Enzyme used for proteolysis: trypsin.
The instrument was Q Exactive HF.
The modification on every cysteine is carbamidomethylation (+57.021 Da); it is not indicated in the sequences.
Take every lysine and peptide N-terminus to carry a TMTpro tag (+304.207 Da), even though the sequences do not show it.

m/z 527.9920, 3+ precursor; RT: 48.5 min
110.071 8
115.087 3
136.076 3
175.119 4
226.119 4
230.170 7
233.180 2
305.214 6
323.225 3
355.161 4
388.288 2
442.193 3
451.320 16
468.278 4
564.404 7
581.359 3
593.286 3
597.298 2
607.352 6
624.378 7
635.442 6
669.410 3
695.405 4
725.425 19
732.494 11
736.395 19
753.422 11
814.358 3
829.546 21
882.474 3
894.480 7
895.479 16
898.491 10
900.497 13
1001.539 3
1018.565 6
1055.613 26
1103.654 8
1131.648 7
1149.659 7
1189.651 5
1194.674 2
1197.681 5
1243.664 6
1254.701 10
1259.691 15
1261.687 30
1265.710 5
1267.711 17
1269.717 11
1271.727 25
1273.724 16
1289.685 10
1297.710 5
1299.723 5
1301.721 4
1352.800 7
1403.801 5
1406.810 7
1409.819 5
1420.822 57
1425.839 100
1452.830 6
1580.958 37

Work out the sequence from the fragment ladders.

Precursor m/z = 527.9920, charge = 3+, neutral mass = 1580.954 Da.

y series, C-terminal residue first, counted from water plus a proton (19.018):
y1 451.320: +432.302 = K(+304.21)
y2 564.404: +113.084 = L/I
y3 635.442: +71.038 = A
y4 732.494: +97.052 = P
y5 829.546: +97.052 = P
How far from the last y ion to MH+? 752.42 = residues left unassigned

In the b series, reading runs from the N-terminus and begins at a proton (1.007):
b1 468.278: +467.271 = Y with the terminal +304.21
b2 624.378: +156.100 = R
b3 753.422: +129.044 = E
b? 1018.565: +265.143 = residues left unassigned
b? 1131.648: +113.083 = L/I
Step from the last b ion to MH+ less water: 432.30 = K(+304.21)

The spectrum matches YREPPALK, whose calculated mass is 1580.954 Da. These steps cannot tell L from I.

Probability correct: 99%
Explained peaks: 451.32 = y1, 564.40 = y2, 635.44 = y3, 732.49 = y4, 829.55 = y5, 468.28 = b1, 624.38 = b2, 753.42 = b3, 1018.57 = b6, 1131.65 = b7, 607.35 = b2-NH3, 736.40 = b3-NH3, 1001.54 = b6-NH3, 725.43 = a3, 1103.65 = a7, 136.08 = Y immonium, 305.21 = tag ion